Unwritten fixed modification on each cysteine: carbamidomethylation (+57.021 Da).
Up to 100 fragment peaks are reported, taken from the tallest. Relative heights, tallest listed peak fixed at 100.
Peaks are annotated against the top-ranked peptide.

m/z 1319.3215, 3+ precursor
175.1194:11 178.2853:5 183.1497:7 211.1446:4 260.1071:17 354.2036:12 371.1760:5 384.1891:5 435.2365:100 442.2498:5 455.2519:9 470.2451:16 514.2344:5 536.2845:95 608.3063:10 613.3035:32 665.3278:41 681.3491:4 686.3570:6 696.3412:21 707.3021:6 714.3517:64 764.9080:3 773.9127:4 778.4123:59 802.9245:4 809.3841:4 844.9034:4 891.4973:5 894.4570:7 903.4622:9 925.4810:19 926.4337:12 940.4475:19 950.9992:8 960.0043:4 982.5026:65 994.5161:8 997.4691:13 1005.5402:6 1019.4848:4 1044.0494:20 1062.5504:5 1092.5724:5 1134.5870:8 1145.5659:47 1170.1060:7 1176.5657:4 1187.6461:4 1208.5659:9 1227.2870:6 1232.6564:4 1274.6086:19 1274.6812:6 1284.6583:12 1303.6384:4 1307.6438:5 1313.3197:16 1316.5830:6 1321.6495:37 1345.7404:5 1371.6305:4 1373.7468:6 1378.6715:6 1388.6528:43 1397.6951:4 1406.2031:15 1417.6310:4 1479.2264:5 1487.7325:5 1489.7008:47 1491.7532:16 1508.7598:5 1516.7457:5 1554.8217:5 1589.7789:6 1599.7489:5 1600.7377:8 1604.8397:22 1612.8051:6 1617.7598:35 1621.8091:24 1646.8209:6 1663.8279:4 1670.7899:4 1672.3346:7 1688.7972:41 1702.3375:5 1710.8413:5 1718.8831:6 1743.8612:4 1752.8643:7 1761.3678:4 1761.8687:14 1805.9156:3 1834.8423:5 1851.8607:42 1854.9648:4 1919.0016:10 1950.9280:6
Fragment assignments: 175.1194: y1 +R, 435.2365: y3 +PY, 536.2845: y4 +T, 665.3278: y5 +E, 778.4123: y6 +L, 925.4810: y7 +F, 982.5026: y8 +G, 1145.5659: y9 +Y, 1274.6086: y10 +E, 1388.6528: y11 +N, 1489.7008: y12 +T, 1617.7598: y13 +Q, 809.3841: y13++, 1688.7972: y14 +A, 844.9034: y14++, 1851.8607: y15 +Y, 926.4337: y15++, 1950.9280: y16 +V, 1019.4848: y17++ +S, 1176.5657: y20++ +NSL, 1508.7598: y27++, 1621.8091: y29++ +PE, 1672.3346: y30++ +T, 1743.8612: y31++ +E(+14.02), 260.1071: b2 +VC, 470.2451: b4 +PI, 613.3035: b5 +E(+14.02), 714.3517: b6 +T, 940.4475: b8 +PE, 997.4691: b9 +G, 1208.5659: b11 +PN, 1321.6495: b12 +I, 1378.6715: b13 +G, 1491.7532: b14 +L, 1604.8397: b15 +I, 1718.8831: b16 +N, 1805.9156: b17 +S, 1919.0016: b18 +L, 1371.6305: y11-NH3, 1599.7489: y13-H2O, 1600.7377: y13-NH3, 1670.7899: y14-H2O, 1834.8423: y15-NH3, 1612.8051: y29-H2O++, 1663.8279: y30-NH3++, 696.3412: b6-H2O, 1303.6384: b12-H2O, 442.2498: a4, 686.3570: a6, 1313.3197: precursor-H2O+++, 183.1497: PI-CO internal, 211.1446: PI internal, 354.2036: PIE(+14.02) internal, 371.1760: CPI internal, 455.2519: PIE(+14.02)T internal, 514.2344: CPIE(+14.02) internal, 608.3063: PEGPNI internal, 681.3491: PIE(+14.02)TPE internal
Proposed sequence: VCPIE(+14.02)TPEGPNIGLINSLSVYAQTNEYGFLETPYR
Confidence: 0.90
Mods: methylation on E5
Elemental formula: C178H271N43O57S
Calculated monoisotopic mass: 3954.9350 Da
Precursor error: +1.9 ppm
Matched intensity: 81%
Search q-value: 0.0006
Protein: DNA-directed RNA polymerase subunit beta (rpoB, P0A8V4)
Position in protein: 558-592
Order taken from the database: V1-C2, P3-I4, P7-E8, P10-N11, P33-Y34

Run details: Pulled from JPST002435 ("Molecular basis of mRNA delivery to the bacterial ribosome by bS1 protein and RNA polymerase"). The origin of the sample is Escherichia coli. Recorded for this sample: fraction: peptide SEC fraction 5. Enzymatic digestion was performed using trypsin. Fragment spectra were generated by HCD and measured on Orbitrap Fusion Lumos.